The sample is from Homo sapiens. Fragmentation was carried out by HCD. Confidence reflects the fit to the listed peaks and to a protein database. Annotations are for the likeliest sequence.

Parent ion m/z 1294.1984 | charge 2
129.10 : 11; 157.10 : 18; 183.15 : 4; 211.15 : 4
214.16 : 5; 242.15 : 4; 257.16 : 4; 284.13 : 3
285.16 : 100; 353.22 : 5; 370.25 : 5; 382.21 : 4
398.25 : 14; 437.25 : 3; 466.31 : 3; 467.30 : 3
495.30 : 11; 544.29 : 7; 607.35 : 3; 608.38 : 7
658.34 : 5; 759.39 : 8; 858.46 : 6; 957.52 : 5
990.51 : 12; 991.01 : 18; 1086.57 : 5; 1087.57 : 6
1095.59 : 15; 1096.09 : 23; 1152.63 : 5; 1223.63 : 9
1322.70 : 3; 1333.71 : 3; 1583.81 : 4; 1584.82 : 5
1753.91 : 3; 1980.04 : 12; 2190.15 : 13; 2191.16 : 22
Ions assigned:
544.29	y5
658.34	y6 +N
759.39	y7 +T
858.46	y8 +V
957.52	y9 +V
1086.57	y10 +E
1223.63	y11 +H
1322.70	y12 +V
1583.81	y14 +NF
1753.91	y16 +GI
1980.04	y18 +PE
990.51	y18^2
2190.15	y20 +PL
1095.59	y20^2
157.10	b2 +GV
285.16	b3 +Q
398.25	b4 +I
495.30	b5 +P
608.38	b6 +L
129.10	a2
257.16	a3
370.25	a4
467.30	a5
183.15	internal-IP-CO
211.15	internal-IP
214.16	internal-QI-CO
242.15	internal-QI
284.13	internal-PEG
437.25	internal-PLPE
607.35	internal-PLPEGI
991.01	y18^2 M+1
1087.57	y10 M+1
1096.09	y20^2 M+1
1584.82	y14 M+1
2191.16	y20 M+1
ID: GVQIPLPEGINFVHEVVTNHAGFL
Confidence in the match: 99%
Lower-ranked matches: none
Molecular formula: C120H183N31O33
Precursor error: +8.8 ppm
Backbone bonds with an ion: 15 of 23
Precursor neutral mass: 2586.382 Da
Order not fixed by the main ion series: G1-V2, P7-E8, G9-I10, N11-F12, H20-L24